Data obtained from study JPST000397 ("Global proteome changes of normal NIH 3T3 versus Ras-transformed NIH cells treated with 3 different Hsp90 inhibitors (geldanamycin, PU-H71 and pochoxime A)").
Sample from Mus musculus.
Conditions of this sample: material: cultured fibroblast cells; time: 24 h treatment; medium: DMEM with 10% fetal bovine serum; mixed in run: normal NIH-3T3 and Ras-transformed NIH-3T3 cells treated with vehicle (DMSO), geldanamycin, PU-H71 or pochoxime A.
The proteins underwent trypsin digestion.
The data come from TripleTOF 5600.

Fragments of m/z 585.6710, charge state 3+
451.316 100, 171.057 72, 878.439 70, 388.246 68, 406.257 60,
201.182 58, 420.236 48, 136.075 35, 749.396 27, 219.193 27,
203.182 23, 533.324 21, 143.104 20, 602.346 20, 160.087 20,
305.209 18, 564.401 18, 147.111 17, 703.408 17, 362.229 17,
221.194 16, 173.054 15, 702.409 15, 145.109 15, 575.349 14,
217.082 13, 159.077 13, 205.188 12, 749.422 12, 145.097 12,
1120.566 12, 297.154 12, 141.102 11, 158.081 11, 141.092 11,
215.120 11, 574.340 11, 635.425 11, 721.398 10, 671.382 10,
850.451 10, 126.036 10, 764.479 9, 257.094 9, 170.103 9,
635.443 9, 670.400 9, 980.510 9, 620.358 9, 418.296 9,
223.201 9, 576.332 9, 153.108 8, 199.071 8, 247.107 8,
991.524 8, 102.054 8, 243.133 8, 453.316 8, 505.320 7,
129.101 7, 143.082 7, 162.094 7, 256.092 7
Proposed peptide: [iTRAQ8plex]-DLSEELEALK[iTRAQ8plex] - near certain
Chemical formula: C63[13C]14H131N17[15N]2O26; Theoretical neutral mass: 1753.9923 Da; Mass error: -0.6 ppm; Explained intensity: 31%; Bond coverage: 9 of 9; Taxon: Mus musculus; Neutral mass: 1753.991 Da
Fragment assignments: 451.316: y1; 564.401: y2; 635.443: y3; 764.479: y4; 420.236: b1; 533.324: b2; 620.358: b3; 749.396: b4; 878.439: b5; 991.524: b6; 1120.566: b7; 602.346: b3-H2O; 721.398: a4; 102.054: immonium E